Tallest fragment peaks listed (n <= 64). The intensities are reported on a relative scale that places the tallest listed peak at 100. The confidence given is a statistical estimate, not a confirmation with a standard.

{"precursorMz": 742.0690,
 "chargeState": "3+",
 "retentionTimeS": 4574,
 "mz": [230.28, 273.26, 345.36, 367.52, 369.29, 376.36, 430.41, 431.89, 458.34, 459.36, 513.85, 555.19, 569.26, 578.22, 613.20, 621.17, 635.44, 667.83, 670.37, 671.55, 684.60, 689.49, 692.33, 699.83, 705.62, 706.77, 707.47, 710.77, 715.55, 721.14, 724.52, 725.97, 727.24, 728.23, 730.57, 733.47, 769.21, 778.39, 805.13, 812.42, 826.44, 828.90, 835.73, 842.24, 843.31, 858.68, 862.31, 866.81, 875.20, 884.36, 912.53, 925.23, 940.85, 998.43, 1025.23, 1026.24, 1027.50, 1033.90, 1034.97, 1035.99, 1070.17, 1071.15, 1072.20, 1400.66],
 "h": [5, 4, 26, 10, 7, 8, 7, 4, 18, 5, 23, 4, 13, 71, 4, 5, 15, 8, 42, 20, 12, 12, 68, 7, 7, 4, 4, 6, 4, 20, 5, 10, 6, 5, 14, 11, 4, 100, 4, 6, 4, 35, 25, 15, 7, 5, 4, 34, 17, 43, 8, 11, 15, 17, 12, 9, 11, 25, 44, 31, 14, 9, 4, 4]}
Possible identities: {"(+229.16)-DLPN(+0.98)GDIDEYEK(+229.16)K(+229.16)": 0.98}
Mass error: -1.2 ppm
Intensity explained: 54%
Bonds covered: 11 of 12
Protein: ATP-dependent RNA helicase DDX50 (DDX50, Q9BQ39)
Peak assignments:
345.36  b1
367.52  y2²⁺
376.36  y1
430.41  a2
431.89  y3²⁺
458.34  b2
459.36  b2 M+1
555.19  b3
578.22  y5²⁺
635.44  y6²⁺
670.37  b4
671.55  b4 M+1
692.33  y7²⁺
715.55  y2-H2O
727.24  b5
733.47  y2
778.39  y9²⁺
826.44  y10-H2O²⁺
835.73  y10²⁺
842.24  b6
843.31  b6 M+1
862.31  y3
884.36  y11²⁺
925.23  b12²⁺
940.85  y12²⁺

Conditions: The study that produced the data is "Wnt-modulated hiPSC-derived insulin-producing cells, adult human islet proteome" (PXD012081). The sample analysed here came from Homo sapiens. Sample conditions: run type: fraction series; material: hiPSC-derived pancreatic endocrine cells and adult pancreatic islets (mixed in TMT pool); extract: basic pH reversed-phase peptide fraction. Protein digestion was performed with trypsin. MS/MS on Orbitrap Fusion, fragmentation by CID. MS2 resolution: low (0.5 m/z tolerance).